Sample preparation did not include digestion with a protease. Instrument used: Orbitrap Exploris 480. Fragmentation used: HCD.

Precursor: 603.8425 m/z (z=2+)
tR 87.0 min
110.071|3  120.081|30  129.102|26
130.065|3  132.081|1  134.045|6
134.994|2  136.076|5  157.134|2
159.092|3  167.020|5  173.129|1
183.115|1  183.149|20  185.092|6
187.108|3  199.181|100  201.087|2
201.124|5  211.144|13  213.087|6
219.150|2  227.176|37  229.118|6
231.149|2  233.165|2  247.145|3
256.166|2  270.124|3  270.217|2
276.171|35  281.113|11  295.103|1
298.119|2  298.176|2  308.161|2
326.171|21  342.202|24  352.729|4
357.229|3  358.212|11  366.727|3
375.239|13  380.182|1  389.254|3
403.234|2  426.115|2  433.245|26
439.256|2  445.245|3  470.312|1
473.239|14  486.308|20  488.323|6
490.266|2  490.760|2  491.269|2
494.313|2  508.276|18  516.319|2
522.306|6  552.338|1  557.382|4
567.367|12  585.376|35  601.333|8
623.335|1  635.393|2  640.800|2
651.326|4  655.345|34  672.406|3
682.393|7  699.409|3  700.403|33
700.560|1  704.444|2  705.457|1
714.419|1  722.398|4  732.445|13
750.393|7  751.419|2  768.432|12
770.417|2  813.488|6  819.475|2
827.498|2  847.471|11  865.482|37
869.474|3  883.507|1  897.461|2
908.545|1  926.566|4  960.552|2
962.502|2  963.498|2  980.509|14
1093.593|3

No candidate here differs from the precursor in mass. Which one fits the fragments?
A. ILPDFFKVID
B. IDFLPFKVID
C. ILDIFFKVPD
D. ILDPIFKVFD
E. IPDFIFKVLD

Answer: D

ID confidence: confident, 99%
Annotation: [(134.05, "y1+"), (281.11, "y2+"), (380.18, "y3+"), (508.28, "y4+"), (655.35, "y5+"), (768.43, "y6+"), (865.48, "y7+"), (433.25, "y7++"), (980.51, "y8+"), (490.76, "y8++"), (1093.59, "y9+"), (227.18, "b2+"), (342.20, "b3+"), (439.26, "b4+"), (552.34, "b5+"), (699.41, "b6+"), (827.50, "b7+"), (926.57, "b8+"), (490.27, "y4-H2O+"), (847.47, "y7-H2O+"), (962.50, "y8-H2O+"), (199.18, "a2+"), (183.15, "int PI-CO"), (185.09, "int DP-CO"), (201.12, "int LD-CO"), (211.14, "int PI"), (213.09, "int DP"), (219.15, "int VF-CO"), (229.12, "int LD"), (247.15, "int VF"), (276.17, "int FK"), (326.17, "int LDP"), (358.21, "int PIF"), (375.24, "int FKV"), (389.25, "int IFK"), (473.24, "int DPIF"), (486.31, "int PIFK"), (488.32, "int IFKV"), (522.31, "int FKVF"), (585.38, "int PIFKV"), (732.45, "int PIFKVF"), (120.08, "imm F"), (963.50, "y8-H2O+ isotope")]